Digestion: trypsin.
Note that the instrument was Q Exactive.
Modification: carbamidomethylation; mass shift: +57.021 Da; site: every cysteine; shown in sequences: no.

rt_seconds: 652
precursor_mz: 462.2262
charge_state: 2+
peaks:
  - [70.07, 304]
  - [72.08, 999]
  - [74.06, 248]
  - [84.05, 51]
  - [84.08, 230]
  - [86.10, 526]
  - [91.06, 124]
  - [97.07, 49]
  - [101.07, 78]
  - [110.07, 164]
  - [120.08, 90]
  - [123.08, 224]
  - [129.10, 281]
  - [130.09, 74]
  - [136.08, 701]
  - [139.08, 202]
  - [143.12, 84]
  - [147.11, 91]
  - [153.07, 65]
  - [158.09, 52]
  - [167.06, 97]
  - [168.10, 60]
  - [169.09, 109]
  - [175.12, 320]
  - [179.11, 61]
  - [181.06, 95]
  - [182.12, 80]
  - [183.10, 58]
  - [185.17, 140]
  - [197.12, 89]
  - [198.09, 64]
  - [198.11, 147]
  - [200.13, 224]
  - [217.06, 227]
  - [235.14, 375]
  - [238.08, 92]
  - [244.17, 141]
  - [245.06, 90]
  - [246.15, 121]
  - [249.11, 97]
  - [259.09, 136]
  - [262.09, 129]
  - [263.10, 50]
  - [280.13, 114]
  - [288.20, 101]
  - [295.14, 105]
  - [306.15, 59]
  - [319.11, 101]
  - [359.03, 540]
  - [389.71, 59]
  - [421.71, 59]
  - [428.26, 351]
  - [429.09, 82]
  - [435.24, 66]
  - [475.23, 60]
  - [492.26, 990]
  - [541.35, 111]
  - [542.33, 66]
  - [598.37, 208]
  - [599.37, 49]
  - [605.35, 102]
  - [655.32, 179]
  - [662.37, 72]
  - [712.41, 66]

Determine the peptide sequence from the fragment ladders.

The 2+ precursor ion, m/z 462.2262, has neutral mass 922.438 Da.

y ions read from the C-terminal end; the starting point is water plus a proton (19.018):
y1 175.12: +156.10 = R
y2 288.20: +113.08 = L/I
y3 435.24: +147.04 = M(+15.99)
y4 492.26: +57.02 = G
y5 605.35: +113.09 = L/I
y6 662.37: +57.02 = G
The last y ion falls 261.08 short of MH+, which corresponds to a gap (could be C(+57.02) + T, or M(+15.99) + N, in either order)

b fragments, read from the N-terminus, starting with one proton (1.007):
b2 262.09: +261.08 = a gap (could be C(+57.02) + T, or M(+15.99) + N, in either order)
b3 319.11: +57.02 = G

Reading, N- to C-terminus: <gap 261.08>GLGM(+15.99)LR (unresolved stretches are given as masses). L stands for leucine or isoleucine, which have the same mass.

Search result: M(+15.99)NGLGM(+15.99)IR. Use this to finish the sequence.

M(+15.99)N accounts for the 261.08 gap (calc. 261.078).
The peptide's calculated mass is 922.436 Da.

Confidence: very high
Ion assignments: 175.12 [y1] | 288.20 [y2] | 435.24 [y3] | 492.26 [y4] | 605.35 [y5] | 662.37 [y6] | 262.09 [b2] | 319.11 [b3] | 158.09 [y1-17] | 428.26 [y4-64] | 475.23 [y4-17] | 541.35 [y5-64] | 598.37 [y6-64] | 712.41 [y7-64] | 198.09 [b2-64] | 245.06 [b2-17] | 86.10 [immonium L/I]